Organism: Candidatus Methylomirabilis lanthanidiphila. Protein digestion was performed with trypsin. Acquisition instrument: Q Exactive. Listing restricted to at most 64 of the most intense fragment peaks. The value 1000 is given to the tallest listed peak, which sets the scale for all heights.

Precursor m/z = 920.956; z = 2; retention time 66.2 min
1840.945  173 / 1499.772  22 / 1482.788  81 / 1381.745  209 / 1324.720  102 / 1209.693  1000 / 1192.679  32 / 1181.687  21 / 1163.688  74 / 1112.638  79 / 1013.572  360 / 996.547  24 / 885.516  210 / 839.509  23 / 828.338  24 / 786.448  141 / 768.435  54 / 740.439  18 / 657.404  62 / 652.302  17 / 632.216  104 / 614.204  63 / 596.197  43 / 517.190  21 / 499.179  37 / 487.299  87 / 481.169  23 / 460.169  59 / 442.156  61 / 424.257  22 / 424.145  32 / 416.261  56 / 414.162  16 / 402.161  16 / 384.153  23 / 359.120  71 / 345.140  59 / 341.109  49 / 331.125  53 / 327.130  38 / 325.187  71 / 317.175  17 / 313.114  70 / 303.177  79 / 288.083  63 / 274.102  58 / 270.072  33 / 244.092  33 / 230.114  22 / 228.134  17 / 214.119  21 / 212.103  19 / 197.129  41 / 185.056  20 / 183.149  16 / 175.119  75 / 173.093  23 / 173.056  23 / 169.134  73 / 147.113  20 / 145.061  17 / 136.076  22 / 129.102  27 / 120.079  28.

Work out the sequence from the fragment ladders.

The precursor, m/z 920.956 with charge state 2+, has neutral mass 1839.897 Da.

Series: y; read from: C-terminus; start: water plus a proton (19.018):
y1 175.119: +156.101 = R
y(n) 303.177: +128.058 = a gap consistent with Q, or A + G
y(n) 416.261: +113.084 = L/I
y(n) 487.299: +71.038 = A
y(n) 657.404: +170.105 = a gap consistent with A + V, or G + L/I
y(n) 786.448: +129.044 = maybe E
y(n) 885.516: +99.068 = V
y(n) 1013.572: +128.056 = Q
y(n) 1112.638: +99.066 = V
y(n) 1209.693: +97.055 = P
y(n) 1324.720: +115.027 = D
y(n) 1381.745: +57.025 = G
y(n) 1482.788: +101.043 = T
Between the last y ion and the whole peptide (MH+): 358.12 = an unread stretch

b-ion series, N-terminus onward, starting at 1.007 (a proton):
b(n) 288.083: +287.076 = an unread stretch
b(n) 359.120: +71.037 = A
b(n) 460.169: +101.049 = T
b(n) 517.190: +57.021 = G
b(n) 632.216: +115.026 = D
b(n) 828.338: +196.122 = a gap consistent with P + V

Putting the steps together: <287.076>ATGDPVQV<129.044><170.105>AL<128.058>R. This is not a full sequence. Any L could be I.

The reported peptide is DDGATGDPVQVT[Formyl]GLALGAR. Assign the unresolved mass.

Gap 287.076 -> DDG (287.075)
Gap 129.044 -> T[Formyl] (129.043)
Gap 170.105 -> GL (170.106)
Gap 128.058 -> GA (128.059)
The peptide's calculated mass is 1839.896 Da.

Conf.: very likely
Fragment ions: y12 1209.693; y10 1013.572; y9 885.516; y14 1381.745; y8 786.448; b7 632.216; y13 1324.720; y5 487.299; y15 1482.788; y3 303.177; y11 1112.638; y1 175.119; int PV-28 169.134; b4 359.120; int PVQ 325.187; b3 288.083; b7-18 614.204; y7 657.404; b5-18 442.156; int DGAT 345.140; b5 460.169; int TGD 274.102; y4 416.261; y8-18 768.435; a4 331.125; b4-18 341.109; int PV 197.129; b6-18 499.179; b3-18 270.072; int DGA 244.092; y12-17 1192.679; y10-17 996.547; b9 828.338; int DG 173.056; int AT 173.093; int PVQV 424.257; int GAT 230.114; b6 517.190; int GAT-18 212.103; int DG-28 145.061; int VQ 228.134